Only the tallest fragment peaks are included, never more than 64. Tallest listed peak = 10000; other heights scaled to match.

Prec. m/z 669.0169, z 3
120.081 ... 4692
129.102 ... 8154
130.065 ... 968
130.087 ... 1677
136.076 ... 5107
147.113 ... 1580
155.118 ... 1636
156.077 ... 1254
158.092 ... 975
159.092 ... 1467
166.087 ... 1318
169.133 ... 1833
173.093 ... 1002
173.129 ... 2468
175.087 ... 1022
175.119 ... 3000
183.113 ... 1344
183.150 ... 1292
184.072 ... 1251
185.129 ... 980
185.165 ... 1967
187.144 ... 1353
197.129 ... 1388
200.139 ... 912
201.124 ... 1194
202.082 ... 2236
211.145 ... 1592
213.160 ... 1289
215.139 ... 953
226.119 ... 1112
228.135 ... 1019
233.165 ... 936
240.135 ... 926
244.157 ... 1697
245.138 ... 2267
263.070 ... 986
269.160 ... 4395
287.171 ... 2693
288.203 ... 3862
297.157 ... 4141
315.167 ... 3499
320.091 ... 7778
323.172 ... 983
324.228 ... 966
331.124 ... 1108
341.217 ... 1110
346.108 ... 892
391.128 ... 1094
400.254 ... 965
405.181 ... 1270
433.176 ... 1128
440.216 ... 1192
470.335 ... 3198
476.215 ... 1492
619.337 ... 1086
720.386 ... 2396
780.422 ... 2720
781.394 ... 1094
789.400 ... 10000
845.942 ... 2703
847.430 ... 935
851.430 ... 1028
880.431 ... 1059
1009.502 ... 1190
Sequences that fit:
- GGSIIPVRSESAMTTTELR (firm, 99%)
Bonds covered: 9 of 18
From protein: Probable alpha/beta-glucosidase agdC (agdC, Q4WRH9)
Residues: 759-777
Order not fixed by the main ion series: G1-S3, P6-E10, S11-A12, T15-E17
Explained peaks:
  158.092 y1-NH3
  175.119 y1
  184.072 b3-H2O
  202.082 b3
  287.171 a4
  288.203 y2
  297.157 b4-H2O
  315.167 b4
  324.228 IIP internal
  405.181 AMTT internal
  619.337 y5
  720.386 y6
  789.400 y14^2
  845.942 y15^2
  851.430 y7
  1009.502 y9

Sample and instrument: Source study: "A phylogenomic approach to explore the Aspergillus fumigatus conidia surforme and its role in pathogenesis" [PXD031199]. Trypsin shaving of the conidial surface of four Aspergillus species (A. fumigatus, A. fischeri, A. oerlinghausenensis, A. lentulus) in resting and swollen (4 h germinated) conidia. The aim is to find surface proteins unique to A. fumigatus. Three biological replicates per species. The peptides result from digestion with trypsin. Instrument for these spectra: Q Exactive HF.